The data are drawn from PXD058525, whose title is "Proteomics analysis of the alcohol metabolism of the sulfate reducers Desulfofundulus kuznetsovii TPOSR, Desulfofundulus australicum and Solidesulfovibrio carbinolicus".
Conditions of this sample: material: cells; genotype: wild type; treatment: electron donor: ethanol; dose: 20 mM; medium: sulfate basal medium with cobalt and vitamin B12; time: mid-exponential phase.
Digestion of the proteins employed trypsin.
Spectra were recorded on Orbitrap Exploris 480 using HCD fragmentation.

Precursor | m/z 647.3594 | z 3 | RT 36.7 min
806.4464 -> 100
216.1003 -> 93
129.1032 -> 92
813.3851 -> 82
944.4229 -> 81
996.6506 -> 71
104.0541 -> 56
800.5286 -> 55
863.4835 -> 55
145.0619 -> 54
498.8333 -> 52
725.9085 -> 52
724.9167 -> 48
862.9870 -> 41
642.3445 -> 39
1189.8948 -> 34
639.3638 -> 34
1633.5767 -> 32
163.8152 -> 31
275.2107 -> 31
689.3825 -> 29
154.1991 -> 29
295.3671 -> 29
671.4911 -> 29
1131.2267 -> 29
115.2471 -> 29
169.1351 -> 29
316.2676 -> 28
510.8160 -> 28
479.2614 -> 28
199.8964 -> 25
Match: SGALYALDMPVEGLIIKK plus a sodium ion in place of a proton (+21.982 Da), site not determined, probability 0.90
Protein: Phage repressor protein (C3Y92_11350, A0A4P6HKM5)
Protein positions: 173-190
Ion assignments: 104.0541 = immonium M, 129.1032 = y1-18, 145.0619 = b2, 216.1003 = b3, 275.2107 = y2, 498.8333 = y9^2, 671.4911 = y6, 689.3825 = y12^2, 724.9167 = y13^2, 800.5286 = y7, 806.4464 = y14^2, 813.3851 = b8, 862.9870 = y15^2, 863.4835 = y15^2 13C, 944.4229 = b9, 996.6506 = y9